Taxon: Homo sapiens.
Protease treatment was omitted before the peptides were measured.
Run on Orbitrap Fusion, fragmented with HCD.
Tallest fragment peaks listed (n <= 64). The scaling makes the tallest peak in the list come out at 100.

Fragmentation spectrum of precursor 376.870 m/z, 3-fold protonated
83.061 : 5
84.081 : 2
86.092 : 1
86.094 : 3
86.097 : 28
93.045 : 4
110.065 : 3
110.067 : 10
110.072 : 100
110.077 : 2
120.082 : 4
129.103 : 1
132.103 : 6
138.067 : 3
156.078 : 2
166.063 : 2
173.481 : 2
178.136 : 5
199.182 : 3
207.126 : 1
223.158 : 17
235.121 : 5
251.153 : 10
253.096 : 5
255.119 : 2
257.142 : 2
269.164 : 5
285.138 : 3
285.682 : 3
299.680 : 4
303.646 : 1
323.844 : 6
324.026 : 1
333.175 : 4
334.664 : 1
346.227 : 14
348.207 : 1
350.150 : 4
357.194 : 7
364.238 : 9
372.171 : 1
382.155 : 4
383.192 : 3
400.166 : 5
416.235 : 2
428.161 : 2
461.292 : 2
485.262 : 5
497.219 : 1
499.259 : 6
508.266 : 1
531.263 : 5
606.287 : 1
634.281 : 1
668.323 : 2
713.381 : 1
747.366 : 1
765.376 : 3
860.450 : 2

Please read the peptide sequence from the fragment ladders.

The precursor has m/z 376.870 and charge 3+, which gives a neutral mass of 1127.588 Da.

y-ion ladder, read starting at the C-terminus, from H2O plus a proton (19.018):
y1 132.103: +113.085 = L/I
y2 269.164: +137.061 = H
y3 416.235: +147.071 = F
y4 531.263: +115.028 = D
y5 668.323: +137.060 = H
y6 765.376: +97.053 = P
What remains between the final y ion and the whole peptide (MH+)? 363.22 = an unread stretch

Starting from a proton (1.007), the b series reads from the N-terminus:
b2 251.153: +250.146 = possibly H + L/I
b3 364.238: +113.085 = L/I
b4 461.292: +97.054 = P
b6 713.381: +252.089 = possibly D + H
b7 860.450: +147.069 = F
From the end of the b ladder to the whole peptide (MH+, less water): 250.13 = possibly H + L/I

These steps get as far as (250.146 Da)LPHDFHL, leaving the gaps open. L stands for leucine or isoleucine, which have the same mass.

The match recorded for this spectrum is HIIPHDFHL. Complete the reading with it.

250.146 Da is HI, whose residues add up to 250.143.
Peptide mass: 1127.588 Da (calculated).

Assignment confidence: 0.99
Assigned peaks:
| m/z | ion |
|---|---|
| 132.103 | y1+ |
| 269.164 | y2+ |
| 416.235 | y3+ |
| 531.263 | y4+ |
| 668.323 | y5+ |
| 334.664 | y5++ |
| 765.376 | y6+ |
| 383.192 | y6++ |
| 251.153 | b2+ |
| 364.238 | b3+ |
| 461.292 | b4+ |
| 299.680 | b5++ |
| 713.381 | b6+ |
| 357.194 | b6++ |
| 860.450 | b7+ |
| 499.259 | b8++ |
| 747.366 | y6-H2O+ |
| 346.227 | b3-H2O+ |
| 223.158 | a2+ |
| 207.126 | internal-PH-CO |
| 235.121 | internal-PH |
| 253.096 | internal-HD |
| 257.142 | internal-FH-CO |
| 285.138 | internal-FH |
| 348.207 | internal-IPH |
| 350.150 | internal-PHD |
| 400.166 | internal-HDF |
| 497.219 | internal-PHDF |
| 634.281 | internal-PHDFH |
| 86.097 | Imm-L/I |
| 110.072 | Imm-H |
| 120.082 | Imm-F |